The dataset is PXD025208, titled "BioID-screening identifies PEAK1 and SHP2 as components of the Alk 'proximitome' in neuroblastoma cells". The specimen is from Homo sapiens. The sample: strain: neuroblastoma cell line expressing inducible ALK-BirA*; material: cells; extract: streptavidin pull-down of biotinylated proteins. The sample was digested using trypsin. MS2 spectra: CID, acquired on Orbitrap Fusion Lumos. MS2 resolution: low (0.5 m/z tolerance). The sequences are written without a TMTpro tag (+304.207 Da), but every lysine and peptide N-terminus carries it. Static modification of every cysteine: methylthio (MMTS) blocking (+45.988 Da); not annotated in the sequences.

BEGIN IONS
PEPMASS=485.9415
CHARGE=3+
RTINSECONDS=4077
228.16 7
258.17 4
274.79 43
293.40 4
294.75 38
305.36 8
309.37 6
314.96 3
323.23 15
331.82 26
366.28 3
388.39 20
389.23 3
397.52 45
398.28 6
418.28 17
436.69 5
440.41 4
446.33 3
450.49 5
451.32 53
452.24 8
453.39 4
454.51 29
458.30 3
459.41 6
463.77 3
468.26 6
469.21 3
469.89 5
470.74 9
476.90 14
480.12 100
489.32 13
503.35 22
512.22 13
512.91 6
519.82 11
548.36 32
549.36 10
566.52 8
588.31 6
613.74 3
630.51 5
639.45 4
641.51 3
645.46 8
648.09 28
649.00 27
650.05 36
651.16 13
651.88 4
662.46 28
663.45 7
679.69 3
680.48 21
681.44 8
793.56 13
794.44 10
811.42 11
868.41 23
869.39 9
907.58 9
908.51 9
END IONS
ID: LPFCGHK (99%)
Modified residues: only the fixed ones
Chemical formula: C54[13C]14H108N12[15N]4O14S2
Monoisotopic mass: 1454.8023 Da
Precursor mass error: +0.2 ppm
Matched intensity: 47%
Bond coverage: 5 of 6
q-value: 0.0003
Stretches of unproven order: P2-F3
Labelled peaks:
- y2++, 294.75
- y3++, 323.23
- b3++, 331.82
- y4++ or b4-H2O++, 397.52
- b1, 418.28
- y1, 451.32
- y1 13C, 452.24
- prec-H2O+++, 480.12
- b6++, 503.35
- y6++, 519.82
- y2, 588.31
- y3, 645.46
- b3, 662.46
- b3 13C, 663.45
- b4, 811.42
- b5, 868.41
- b5 13C, 869.39